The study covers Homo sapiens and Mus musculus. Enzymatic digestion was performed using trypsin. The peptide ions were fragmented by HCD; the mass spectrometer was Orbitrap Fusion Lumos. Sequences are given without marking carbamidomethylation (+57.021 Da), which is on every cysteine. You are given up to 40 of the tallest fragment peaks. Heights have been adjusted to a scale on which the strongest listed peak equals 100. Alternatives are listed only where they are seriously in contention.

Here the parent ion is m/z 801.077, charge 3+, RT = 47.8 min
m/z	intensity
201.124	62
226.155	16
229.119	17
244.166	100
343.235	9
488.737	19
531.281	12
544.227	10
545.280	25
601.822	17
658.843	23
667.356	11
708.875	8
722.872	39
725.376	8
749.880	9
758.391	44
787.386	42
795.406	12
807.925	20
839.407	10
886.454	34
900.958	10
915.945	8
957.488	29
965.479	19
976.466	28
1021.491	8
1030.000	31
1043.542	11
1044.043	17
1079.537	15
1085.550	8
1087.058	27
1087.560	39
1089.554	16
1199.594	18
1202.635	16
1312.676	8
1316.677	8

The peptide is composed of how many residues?
21 residues in total.

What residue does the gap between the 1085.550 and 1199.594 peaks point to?
Observed 114.044, residue mass 114.043, matched to asparagine (N).

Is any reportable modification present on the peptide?
None to report.

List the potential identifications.
DLSGFYRHLLNQAVGEEEVPK [confident]

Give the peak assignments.
y(2) (244.166); y(3) (343.235); y(7) (787.386); y(8) (886.454); y(9) (957.488); y(10) (1085.550); y(11) (1199.594); y(12) (1312.676); y(18) 2+ (1043.542); y(19) 2+ (1087.058); b(2) (229.119); b(7) (839.407); b(8) (976.466); b(8) 2+ (488.737); b(9) (1089.554); b(9) 2+ (545.280); b(10) (1202.635); b(10) 2+ (601.822); b(11) (1316.677); b(11) 2+ (658.843); b(12) 2+ (722.872); b(13) 2+ (758.391); b(14) 2+ (807.925); b(16) 2+ (900.958); b(17) 2+ (965.479); b(18) 2+ (1030.000); b(19) 2+ (1079.537); y(2)-H2O (226.155); b(13)-NH3 2+ (749.880); b(18)-NH3 2+ (1021.491); a(2) (201.124); precursor-NH3 3+ (795.406); y(18) 2+ M+1 (1044.043); y(19) 2+ M+1 (1087.560)

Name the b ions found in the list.
b2, b7, b8, b9, b10, b11, b12, b13, b14, b16, b17, b18 and b19.